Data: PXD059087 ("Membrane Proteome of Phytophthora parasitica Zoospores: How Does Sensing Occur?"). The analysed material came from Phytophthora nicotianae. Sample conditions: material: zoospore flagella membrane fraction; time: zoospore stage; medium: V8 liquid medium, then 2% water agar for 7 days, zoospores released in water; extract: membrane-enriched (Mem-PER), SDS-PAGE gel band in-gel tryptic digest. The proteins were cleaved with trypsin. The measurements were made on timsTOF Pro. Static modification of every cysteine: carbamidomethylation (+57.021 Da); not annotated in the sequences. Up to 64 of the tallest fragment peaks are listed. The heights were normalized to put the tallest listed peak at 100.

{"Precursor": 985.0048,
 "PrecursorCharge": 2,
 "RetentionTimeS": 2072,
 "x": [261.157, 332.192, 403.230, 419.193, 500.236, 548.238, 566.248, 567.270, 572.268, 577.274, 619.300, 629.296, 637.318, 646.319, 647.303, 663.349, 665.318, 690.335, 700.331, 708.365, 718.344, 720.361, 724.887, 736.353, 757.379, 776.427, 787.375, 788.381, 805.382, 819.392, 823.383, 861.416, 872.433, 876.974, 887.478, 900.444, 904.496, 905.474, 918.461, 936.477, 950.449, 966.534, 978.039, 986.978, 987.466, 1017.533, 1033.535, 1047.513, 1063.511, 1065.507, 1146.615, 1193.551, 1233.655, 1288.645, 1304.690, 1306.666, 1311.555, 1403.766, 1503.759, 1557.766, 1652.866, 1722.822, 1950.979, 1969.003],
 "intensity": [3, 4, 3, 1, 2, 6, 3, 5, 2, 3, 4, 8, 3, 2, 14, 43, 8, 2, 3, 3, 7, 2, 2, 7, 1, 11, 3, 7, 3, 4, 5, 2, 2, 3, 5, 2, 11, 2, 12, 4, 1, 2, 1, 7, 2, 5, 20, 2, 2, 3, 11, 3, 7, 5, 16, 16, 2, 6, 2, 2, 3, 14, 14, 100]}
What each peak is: 261.157 (y2+ +NK), 332.192 (y3+ +A), 403.230 (y4+ +A), 663.349 (y6+ +PY), 776.427 (y7+ +L), 904.496 (y8+ +Q), 1033.535 (y9+ +E), 1146.615 (y10+ +L), 1233.655 (y11+ +S), 1304.690 (y12+ +A), 1403.766 (y13+ +V), 876.974 (y16++ +TFT), 566.248 (b5+), 665.318 (b6+ +V), 736.353 (b7+ +A), 823.383 (b8+ +S), 936.477 (b9+ +L), 1065.507 (b10+ +E), 1193.551 (b11+ +Q), 1306.666 (b12+ +L), 646.319 (y6-NH3+), 887.478 (y8-NH3+), 548.238 (b5-H2O+), 647.303 (b6-H2O+), 718.344 (b7-H2O+), 805.382 (b8-H2O+), 918.461 (b9-H2O+), 1047.513 (b10-H2O+), 1288.645 (b12-H2O+), 637.318 (a6+), 1969.003 (parent+)
Rank 1: SETFTVASLEQLPYAANK (99%)
Mods: none | Calculated mass: 1967.9840 Da | Mass error: +5.6 ppm | Matched intensity: 75% | Backbone bonds with an ion: 12 of 17 | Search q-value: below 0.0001 | Organism: Phytophthora nicotianae | Measured neutral mass: 1967.995 Da